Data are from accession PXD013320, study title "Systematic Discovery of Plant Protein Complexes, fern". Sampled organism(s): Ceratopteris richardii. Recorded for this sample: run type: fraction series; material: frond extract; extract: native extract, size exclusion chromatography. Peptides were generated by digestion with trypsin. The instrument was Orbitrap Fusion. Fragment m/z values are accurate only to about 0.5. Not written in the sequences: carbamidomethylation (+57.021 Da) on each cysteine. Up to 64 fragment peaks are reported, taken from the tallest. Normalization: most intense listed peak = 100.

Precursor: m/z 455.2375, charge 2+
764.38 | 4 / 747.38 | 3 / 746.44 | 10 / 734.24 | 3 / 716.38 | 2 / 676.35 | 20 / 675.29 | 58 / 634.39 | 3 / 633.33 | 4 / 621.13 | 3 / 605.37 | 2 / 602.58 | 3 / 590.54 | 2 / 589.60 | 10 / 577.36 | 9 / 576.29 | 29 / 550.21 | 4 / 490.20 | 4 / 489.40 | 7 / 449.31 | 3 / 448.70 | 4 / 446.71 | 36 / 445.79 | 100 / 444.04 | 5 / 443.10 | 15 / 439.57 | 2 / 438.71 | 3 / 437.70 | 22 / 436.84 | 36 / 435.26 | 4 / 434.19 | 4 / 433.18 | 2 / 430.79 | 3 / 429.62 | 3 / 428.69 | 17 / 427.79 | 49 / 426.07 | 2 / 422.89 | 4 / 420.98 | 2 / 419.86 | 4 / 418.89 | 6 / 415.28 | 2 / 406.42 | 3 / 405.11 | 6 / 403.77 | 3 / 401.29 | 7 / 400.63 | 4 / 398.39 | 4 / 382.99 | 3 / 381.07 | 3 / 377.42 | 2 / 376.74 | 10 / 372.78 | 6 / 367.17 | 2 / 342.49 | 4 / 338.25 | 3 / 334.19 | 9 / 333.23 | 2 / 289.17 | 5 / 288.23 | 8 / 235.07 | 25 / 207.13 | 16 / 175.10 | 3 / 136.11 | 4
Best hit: YAVSEVNK
Probability correct: 90%
Bonds covered: 4 of 7; From protein: NADP-dependent glyceraldehyde-3-phosphate dehydrogenase (KP509_04G012500, A0A8T2UXD0); Taxon: Ceratopteris richardii; Order taken from the database: S4-E5, V6-K8
Marked peaks: 207.13 (a2) | 235.07 (b2) | 334.19 (b3) | 445.79 (prec-H2O²⁺) | 550.21 (b5) | 576.29 (y5) | 577.36 (y5 13C) | 675.29 (y6) | 676.35 (y6 13C) | 746.44 (y7) | 747.38 (y7 13C)